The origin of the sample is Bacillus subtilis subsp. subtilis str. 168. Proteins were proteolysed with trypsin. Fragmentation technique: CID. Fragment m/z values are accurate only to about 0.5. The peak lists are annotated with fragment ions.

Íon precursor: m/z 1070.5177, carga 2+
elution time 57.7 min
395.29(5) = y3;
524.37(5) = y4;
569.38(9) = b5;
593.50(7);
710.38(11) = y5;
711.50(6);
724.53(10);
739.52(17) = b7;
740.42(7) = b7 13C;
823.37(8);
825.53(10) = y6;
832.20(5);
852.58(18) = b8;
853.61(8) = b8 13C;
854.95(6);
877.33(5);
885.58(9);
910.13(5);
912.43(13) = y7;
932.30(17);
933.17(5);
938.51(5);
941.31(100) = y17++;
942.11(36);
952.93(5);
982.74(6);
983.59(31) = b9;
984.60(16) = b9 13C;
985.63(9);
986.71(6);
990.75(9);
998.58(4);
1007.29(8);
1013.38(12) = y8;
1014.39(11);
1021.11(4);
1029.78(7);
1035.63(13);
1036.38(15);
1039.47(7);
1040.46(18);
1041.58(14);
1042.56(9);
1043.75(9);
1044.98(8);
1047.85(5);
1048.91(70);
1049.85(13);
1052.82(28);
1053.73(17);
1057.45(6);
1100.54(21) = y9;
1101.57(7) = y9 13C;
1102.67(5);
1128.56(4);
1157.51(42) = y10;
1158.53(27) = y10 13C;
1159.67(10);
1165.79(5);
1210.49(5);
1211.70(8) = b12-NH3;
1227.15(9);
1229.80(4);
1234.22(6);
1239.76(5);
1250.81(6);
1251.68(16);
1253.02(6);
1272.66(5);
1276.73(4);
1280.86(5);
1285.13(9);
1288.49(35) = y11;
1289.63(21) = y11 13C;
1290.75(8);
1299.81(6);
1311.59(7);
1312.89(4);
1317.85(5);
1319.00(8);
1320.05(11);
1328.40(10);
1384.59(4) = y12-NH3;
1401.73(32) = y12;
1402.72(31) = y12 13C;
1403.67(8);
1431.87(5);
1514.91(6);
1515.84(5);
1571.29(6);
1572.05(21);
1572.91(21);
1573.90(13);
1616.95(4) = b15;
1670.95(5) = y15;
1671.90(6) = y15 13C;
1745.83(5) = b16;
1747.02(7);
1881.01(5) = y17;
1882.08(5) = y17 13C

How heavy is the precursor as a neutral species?
Using (m/z − 1.00728) × 2, the mass is 2139.021 Da.

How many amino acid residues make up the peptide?
19 residues in total.

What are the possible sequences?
{"MQPLVGIIMGSTSDWETM[Oxidation]K": 0.90}

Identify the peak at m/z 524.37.
The annotation at m/z 524.37 is y4, which stands for the last 4 residues (ETMK), charge 1+.

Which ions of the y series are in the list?
y3, y4, y5, y6, y7, y8, y9, y10, y11, y12, y15 and y17.

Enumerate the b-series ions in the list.
b5, b7, b8, b9, b15 and b16.

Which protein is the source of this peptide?
N5-carboxyaminoimidazole ribonucleotide mutase (purE, P12044), residues 1 to 19.